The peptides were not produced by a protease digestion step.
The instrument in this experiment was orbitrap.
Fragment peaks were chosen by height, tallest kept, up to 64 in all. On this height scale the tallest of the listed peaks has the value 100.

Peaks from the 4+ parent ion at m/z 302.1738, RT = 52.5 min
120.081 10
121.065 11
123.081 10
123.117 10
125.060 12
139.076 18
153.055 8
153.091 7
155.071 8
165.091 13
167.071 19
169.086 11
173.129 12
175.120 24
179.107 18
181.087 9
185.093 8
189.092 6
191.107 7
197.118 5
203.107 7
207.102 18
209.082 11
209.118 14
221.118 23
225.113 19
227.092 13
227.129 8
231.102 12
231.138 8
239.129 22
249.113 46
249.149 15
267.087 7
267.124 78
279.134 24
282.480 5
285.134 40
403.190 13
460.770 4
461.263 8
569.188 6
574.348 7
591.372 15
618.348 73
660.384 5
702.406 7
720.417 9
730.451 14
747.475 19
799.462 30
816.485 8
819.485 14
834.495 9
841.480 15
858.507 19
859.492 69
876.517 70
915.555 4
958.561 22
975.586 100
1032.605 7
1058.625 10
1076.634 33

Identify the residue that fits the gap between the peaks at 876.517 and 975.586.
The gap is 99.069, which matches valine (V), residue mass 99.068.

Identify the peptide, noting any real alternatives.
ETVERIFRR (99%)

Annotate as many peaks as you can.
975.586 -> y7, 876.517 -> y6, 859.492 -> y6-NH3, 1076.634 -> y8, 175.120 -> y1, 958.561 -> y7-NH3, 858.507 -> y6-H2O, 747.475 -> y5, 591.372 -> y4, 730.451 -> y5-NH3, 120.081 -> imm(F), 1058.625 -> y8-H2O, 461.263 -> y3-NH3, 231.138 -> y3-NH3²⁺, 574.348 -> y4-NH3

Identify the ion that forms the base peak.
mz=975.586; ion=y7; description=the last 7 residues (VERIFRR), charge 1+

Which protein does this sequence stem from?
Coiled-coil domain-containing protein 82 (CCDC82, Q8N4S0), residues 505 to 513.

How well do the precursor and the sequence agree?
Theory gives m/z 302.1742; the error is then -1.3 ppm.